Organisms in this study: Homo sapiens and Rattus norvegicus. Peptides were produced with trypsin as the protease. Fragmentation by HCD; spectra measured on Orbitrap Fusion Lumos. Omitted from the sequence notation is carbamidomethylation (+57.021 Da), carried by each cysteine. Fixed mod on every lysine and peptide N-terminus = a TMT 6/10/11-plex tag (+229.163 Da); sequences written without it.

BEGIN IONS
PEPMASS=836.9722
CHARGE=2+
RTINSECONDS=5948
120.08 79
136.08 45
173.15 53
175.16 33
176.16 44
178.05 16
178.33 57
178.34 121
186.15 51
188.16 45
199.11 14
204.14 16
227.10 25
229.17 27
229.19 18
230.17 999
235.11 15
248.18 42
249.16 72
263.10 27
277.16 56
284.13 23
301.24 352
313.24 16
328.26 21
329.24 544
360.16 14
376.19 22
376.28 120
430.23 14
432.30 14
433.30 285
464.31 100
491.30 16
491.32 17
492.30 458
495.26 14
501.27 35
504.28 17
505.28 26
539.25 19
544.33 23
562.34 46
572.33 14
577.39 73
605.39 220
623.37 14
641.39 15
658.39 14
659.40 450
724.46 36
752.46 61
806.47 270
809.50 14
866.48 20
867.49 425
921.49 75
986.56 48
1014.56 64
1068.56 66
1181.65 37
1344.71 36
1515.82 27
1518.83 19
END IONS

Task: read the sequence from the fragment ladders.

With m/z 836.9722 and charge 2+, the precursor has a neutral mass of 1671.930 Da.

y series from the C-terminal end, starting value H2O + H+ (19.018):
y1 376.28: +357.26 = K(+229.16)
y2 433.30: +57.02 = G
y3 562.34: +129.04 = E
y4 659.40: +97.06 = P
y5 806.47: +147.07 = F
y6 921.49: +115.02 = D
y7 1068.56: +147.07 = F
y8 1181.65: +113.09 = L/I
y9 1344.71: +163.06 = Y
The gap from the last y ion to the whole peptide (MH+) is 328.23, which corresponds to V with the terminal +229.16

b series, N-terminal end first, starting from the mass of a proton (1.007):
b1 329.24: +328.23 = V with the terminal +229.16
b2 492.30: +163.06 = Y
b3 605.39: +113.09 = L/I
b4 752.46: +147.07 = F
b5 867.49: +115.03 = D
b6 1014.56: +147.07 = F

The peptide comes out as VYLFDFPEGK, calculated mass 1671.928 Da. The steps do not tell L from I, so the letters chosen there are not shown by the ladders.

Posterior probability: 0.99
Fragment matches: 120.08 is imm. F; 136.08 is imm. Y; 199.11 is int(PE-CO); 227.10 is int(PE); 230.17 is whole tag; 235.11 is int(FD-CO); 249.16 is int(YL-CO); 263.10 is int(FD); 277.16 is int(YL); 284.13 is int(PEG); 301.24 is a1; 329.24 is b1; 360.16 is int(DFP); 376.19 is int(LFD); 376.28 is y1; 433.30 is y2; 464.31 is a2; 492.30 is b2; 539.25 is int(YLFD); 544.33 is y3-H2O; 562.34 is y3; 577.39 is a3; 605.39 is b3; 641.39 is y4-H2O; 659.40 is y4; 724.46 is a4; 752.46 is b4; 806.47 is y5; 867.49 is b5; 921.49 is y6; 986.56 is a6; 1014.56 is b6; 1068.56 is y7; 1181.65 is y8; 1344.71 is y9